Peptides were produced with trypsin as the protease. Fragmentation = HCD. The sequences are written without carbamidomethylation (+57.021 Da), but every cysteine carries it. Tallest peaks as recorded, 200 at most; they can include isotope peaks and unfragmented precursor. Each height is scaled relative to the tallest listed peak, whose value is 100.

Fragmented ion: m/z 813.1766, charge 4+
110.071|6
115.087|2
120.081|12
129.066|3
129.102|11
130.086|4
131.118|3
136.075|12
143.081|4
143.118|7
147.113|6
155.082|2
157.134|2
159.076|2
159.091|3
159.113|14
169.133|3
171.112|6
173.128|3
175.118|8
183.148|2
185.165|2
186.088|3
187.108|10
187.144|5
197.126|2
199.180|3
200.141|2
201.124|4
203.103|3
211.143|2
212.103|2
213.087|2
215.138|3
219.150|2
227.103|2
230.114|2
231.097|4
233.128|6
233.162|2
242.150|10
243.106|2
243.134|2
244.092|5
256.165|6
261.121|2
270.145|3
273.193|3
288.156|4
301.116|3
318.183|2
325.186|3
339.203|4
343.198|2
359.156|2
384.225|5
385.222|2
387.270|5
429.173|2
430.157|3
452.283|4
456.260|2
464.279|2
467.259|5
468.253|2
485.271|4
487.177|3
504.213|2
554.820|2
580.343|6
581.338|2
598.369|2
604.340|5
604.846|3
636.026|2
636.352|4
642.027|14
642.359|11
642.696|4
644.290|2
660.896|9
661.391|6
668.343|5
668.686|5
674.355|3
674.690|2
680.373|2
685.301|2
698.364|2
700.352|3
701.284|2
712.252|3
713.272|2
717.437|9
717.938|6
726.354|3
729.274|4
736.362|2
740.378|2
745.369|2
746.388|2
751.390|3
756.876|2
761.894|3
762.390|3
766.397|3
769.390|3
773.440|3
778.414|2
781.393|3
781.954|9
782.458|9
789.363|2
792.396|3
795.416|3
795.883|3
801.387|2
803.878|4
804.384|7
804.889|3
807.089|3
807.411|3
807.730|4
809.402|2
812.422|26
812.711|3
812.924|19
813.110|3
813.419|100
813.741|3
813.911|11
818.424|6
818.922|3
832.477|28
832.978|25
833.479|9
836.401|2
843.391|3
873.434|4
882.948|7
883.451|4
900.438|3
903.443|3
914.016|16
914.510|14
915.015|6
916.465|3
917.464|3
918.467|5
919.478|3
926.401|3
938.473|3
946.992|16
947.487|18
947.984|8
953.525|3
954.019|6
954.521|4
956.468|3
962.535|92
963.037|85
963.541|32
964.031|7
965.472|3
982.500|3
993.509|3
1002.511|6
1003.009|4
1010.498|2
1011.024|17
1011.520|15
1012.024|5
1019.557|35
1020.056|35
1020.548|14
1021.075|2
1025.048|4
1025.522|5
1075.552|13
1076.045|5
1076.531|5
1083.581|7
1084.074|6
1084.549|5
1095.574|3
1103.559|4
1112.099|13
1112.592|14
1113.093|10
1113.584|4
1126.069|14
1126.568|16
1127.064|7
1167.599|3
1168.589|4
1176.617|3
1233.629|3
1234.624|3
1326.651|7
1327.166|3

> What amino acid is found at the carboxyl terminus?
That is arginine (R).

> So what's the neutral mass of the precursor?
Multiplying (m/z − 1.00728) by 4 gives a neutral mass of 3248.677 Da.

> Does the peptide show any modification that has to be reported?
No.

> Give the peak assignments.
175.12: y_1 +R, 387.27: y_3 +IV, 554.82: y_9^2, 604.34: y_10^2 +V, 660.90: y_11^2 +L, 717.44: y_12^2 +L, 781.95: y_13^2 +E, 832.48: y_14^2 +T, 914.02: y_15^2 +Y, 962.54: y_16^2 +P, 642.03: y_16^3, 1019.56: y_17^2 +N, 1083.58: y_18^2 +Q, 1112.10: y_19^2 +G, 1233.63: y_21^2 +DQ, 795.42: y_28^4, 143.08: b_2 +AA, 256.17: b_3 +L, 384.23: b_4 +Q, 485.27: b_5 +T, 773.44: y_13-NH3^2, 953.53: y_16-H2O^2, 954.02: y_16-NH3^2, 1167.60: y_20-NH3^2, 467.26: b_5-H2O, 580.34: b_6-H2O, 115.09: a_2, 143.12: internal-IG-CO, 171.11: internal-IG, 186.09: internal-QG, 187.14: internal-TI-CO, 197.13: internal-TI-H2O, 203.10: internal-TE-CO, 212.10: internal-NP, 213.09: internal-TE-H2O, 215.14: internal-TI, 230.11: internal-QT, 231.10: internal-TE, 233.13: internal-PY-CO, 242.15: internal-LQ, 243.13: internal-EL, 244.09: internal-DQ, 261.12: internal-PY, 301.12: internal-DQG, 325.19: internal-LQT-H2O, 343.20: internal-LQT, 385.22: internal-RDI, 429.17: internal-DQGQ, 430.16: internal-GEDQ, 110.07: imm H, 136.08: imm Y, 604.85: y_10^2 13C, 642.36: y_16^3 13C, 642.70: y_16^3 13C2, 661.39: y_11^2 13C, 717.94: y_12^2 13C, 782.46: y_13^2 13C, 832.98: y_14^2 13C, 833.48: y_14^2 13C2, 914.51: y_15^2 13C, 915.02: y_15^2 13C2, 954.52: y_16-NH3^2 13C, 963.04: y_16^2 13C, 963.54: y_16^2 13C2, 1020.06: y_17^2 13C, 1084.07: y_18^2 13C, 1112.59: y_19^2 13C, 1113.09: y_19^2 13C2

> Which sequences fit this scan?
- AALQTIGEDQGQNPYTELLVLEAHRDIVR (0.99)